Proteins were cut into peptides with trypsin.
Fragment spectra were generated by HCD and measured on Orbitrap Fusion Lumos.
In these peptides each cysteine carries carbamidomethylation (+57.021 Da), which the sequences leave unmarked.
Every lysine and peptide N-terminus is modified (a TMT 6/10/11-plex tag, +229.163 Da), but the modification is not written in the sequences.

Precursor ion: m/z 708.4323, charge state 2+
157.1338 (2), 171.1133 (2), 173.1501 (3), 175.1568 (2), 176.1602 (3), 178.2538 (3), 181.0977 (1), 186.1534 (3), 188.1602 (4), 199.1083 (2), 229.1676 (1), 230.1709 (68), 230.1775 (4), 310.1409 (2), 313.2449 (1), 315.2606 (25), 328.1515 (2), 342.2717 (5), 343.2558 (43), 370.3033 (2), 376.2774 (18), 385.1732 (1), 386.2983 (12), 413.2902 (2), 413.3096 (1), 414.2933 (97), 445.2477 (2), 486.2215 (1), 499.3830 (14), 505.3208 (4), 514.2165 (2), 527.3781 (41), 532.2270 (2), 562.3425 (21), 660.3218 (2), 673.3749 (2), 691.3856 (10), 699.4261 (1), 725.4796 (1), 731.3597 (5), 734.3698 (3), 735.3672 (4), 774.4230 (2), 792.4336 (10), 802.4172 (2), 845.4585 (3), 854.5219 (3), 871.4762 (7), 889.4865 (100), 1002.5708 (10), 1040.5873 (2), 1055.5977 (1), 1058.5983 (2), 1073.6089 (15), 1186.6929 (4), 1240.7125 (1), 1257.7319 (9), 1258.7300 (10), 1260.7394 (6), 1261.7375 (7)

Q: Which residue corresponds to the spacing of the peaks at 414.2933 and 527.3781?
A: The gap is 113.0848, which matches leucine or isoleucine (L/I), residue mass 113.0841.

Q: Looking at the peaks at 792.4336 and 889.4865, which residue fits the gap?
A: A difference of 97.0529 is observed; it matches proline (P), residue mass 97.0528.

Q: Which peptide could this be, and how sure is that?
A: {"IAIPTEGEK": "almost certain"}

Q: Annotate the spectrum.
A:
171.1133 internal PT-CO
181.0977 internal PT-H2O
199.1083 internal PT
230.1709 whole tag
310.1409 internal PTE-H2O
315.2606 a1+
328.1515 internal PTE
343.2558 b1+
376.2774 y1+
385.1732 internal PTEG
386.2983 a2+
414.2933 b2+
445.2477 y6++
499.3830 a3+
505.3208 y2+
514.2165 internal PTEGE
527.3781 b3+
562.3425 y3+
673.3749 y4-H2O+
691.3856 y4+
699.4261 precursor-H2O++
725.4796 b5+
774.4230 y5-H2O+
792.4336 y5+
854.5219 b6+
871.4762 y6-H2O+
889.4865 y6+
1002.5708 y7+
1040.5873 b8+
1055.5977 y8-H2O+
1073.6089 y8+

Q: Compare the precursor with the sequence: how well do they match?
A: Calculated m/z: 708.4291; error: +4.5 ppm.

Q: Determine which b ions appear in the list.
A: b1, b2, b3, b5, b6 and b8.

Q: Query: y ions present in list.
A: y1, y2, y3, y4, y5, y6, y7 and y8.